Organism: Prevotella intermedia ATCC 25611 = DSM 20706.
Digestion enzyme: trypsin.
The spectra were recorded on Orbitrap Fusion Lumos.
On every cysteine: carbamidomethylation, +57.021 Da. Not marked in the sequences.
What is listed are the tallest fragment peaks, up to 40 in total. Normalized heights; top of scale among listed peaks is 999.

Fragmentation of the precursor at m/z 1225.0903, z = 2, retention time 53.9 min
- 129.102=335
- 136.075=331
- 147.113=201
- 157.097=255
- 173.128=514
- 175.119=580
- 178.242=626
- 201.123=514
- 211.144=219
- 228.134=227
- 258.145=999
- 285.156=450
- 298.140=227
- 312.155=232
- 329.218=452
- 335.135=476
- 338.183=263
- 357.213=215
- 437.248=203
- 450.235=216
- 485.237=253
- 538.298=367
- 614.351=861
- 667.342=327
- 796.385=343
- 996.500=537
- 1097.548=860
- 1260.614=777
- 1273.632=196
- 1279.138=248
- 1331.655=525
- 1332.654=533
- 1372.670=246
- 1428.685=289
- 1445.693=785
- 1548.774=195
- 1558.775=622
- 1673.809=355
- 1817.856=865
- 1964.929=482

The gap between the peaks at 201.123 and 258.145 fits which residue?
That is a gap of 57.022, so it matches glycine (G) (residue mass 57.021).

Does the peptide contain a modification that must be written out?
No.

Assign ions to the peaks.
ion	m/z
y1 +R	175.119
y2 +Y	338.183
y3 +V	437.248
y4 +T	538.298
y5 +E	667.342
y6 +E	796.385
y8 +SI	996.500
y9 +T	1097.548
y10 +Y	1260.614
y11 +A	1331.655
y12 +N	1445.693
y13 +L	1558.775
y14 +D	1673.809
y16 +GS	1817.856
y17 +F	1964.929
b2 +SL	201.123
b3 +G	258.145
b4 +V	357.213
a2	173.128
a4	329.218
internal GV-CO	129.102
internal GV	157.097
internal VQ	228.134
internal GVQ	285.156
immonium Y	136.075
y11 13C	1332.654

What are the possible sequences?
1. SLGVQFGSDLNAYTSIEETVYR, probability 90%